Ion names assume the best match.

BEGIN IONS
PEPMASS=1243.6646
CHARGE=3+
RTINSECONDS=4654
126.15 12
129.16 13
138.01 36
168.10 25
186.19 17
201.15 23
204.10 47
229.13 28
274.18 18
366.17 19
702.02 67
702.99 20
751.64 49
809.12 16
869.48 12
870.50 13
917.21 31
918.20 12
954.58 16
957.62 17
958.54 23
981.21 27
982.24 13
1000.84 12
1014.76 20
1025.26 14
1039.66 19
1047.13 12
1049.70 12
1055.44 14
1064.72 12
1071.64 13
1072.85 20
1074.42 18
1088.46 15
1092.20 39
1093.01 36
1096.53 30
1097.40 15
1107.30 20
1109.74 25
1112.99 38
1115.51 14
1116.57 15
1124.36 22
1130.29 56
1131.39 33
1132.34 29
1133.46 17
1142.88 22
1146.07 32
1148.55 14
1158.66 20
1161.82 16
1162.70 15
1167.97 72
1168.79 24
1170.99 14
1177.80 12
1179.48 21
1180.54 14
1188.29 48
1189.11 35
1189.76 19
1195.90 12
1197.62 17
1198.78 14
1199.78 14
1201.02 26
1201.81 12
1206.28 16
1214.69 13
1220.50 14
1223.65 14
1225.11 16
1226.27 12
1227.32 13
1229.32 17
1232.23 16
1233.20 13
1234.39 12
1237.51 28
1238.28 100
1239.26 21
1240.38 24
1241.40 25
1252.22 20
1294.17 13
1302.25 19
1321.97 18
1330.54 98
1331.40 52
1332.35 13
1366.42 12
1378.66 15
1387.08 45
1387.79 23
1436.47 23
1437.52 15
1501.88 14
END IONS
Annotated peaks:
201.15	a2
229.13	b2
702.02	y13++
751.64	y14++
809.12	y15++
917.21	y17++
957.62	b9
981.21	y18++
1088.46	y20++
1096.53	y31+++
1130.29	y32+++
1167.97	y33+++
1188.29	y22++
1294.17	b24++
1330.54	y25++
1387.08	y26++
1436.47	y27++
1501.88	y14
Suggested sequence: EVLTGNDEVIGQVLSTLKSEDVPYTAALTAVRPSR
Match probability: 0.90
PTMs: none; Calculated mass: 3727.9632 Da; Precursor error: +2.3 ppm; Explained intensity: 29%; Cleavages seen: 14 of 34; Protein: V-type proton ATPase subunit S1 (ATP6AP1, Q15904); Protein positions: 194-228; Protein's organism: Homo sapiens

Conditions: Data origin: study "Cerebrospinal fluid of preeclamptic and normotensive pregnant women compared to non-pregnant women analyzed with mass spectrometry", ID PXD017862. The sample analysed here came from Homo sapiens. CSF (1 mL) taken before anesthetic administration, centrifuged within one hour, stored at -80 °C; label-free LC-MS/MS on an Orbitrap Fusion Lumos. Experimental condition: material: cerebrospinal fluid. Proteins were cut into peptides with trypsin. Spectra were acquired by HCD fragmentation; the instrument was Orbitrap Fusion Lumos. Fragments were measured at unit resolution, so match them within 0.5 m/z.